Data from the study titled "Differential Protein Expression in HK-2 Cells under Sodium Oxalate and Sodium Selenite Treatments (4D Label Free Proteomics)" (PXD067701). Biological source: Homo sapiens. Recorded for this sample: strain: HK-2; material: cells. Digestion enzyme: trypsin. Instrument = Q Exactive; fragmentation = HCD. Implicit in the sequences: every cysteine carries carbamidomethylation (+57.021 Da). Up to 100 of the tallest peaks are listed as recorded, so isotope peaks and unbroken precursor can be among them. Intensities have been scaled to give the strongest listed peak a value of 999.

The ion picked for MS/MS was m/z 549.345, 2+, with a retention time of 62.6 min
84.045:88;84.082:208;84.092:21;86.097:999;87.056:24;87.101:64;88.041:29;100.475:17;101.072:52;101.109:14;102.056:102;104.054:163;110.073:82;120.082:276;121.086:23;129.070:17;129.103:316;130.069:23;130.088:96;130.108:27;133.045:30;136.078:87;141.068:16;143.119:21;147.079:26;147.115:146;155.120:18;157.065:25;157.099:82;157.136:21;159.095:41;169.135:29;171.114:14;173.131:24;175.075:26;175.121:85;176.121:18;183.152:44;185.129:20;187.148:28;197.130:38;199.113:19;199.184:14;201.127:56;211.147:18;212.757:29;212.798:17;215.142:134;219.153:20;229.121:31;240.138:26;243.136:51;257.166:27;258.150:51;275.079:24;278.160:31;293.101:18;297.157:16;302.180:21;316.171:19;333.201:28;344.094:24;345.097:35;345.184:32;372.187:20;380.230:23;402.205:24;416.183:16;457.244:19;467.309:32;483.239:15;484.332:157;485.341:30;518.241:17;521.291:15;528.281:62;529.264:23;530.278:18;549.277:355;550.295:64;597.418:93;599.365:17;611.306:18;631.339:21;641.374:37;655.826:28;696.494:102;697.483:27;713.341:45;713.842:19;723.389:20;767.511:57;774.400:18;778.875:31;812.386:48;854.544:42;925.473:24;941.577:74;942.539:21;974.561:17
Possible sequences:
1. GVSSAVIPVLR (prob. 90%)
Mods: none
Molecular formula: C49H88N14O14
Theoretical neutral mass: 1096.6604 Da
Bonds covered: 5 of 10
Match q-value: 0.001
Source protein: Nucleolar pre-ribosomal-associated protein 1 (URB1, O60287)
Location: 1289-1299
Measured neutral mass: 1096.675 Da
Residues the ladder does not order: G1-V2, S3-A5, P8-L10
Annotation: y1 175.121; y4 484.332; y5 597.418; y6 696.494; y9 941.577; b2 157.099; b5 402.205; y4-NH3 467.309; a2 129.103; internal SAV-H2O 240.138; internal SAV 258.150; internal VSSA 345.184; imm. L/I 86.097; imm. L/I+i 87.101; a2+i 130.108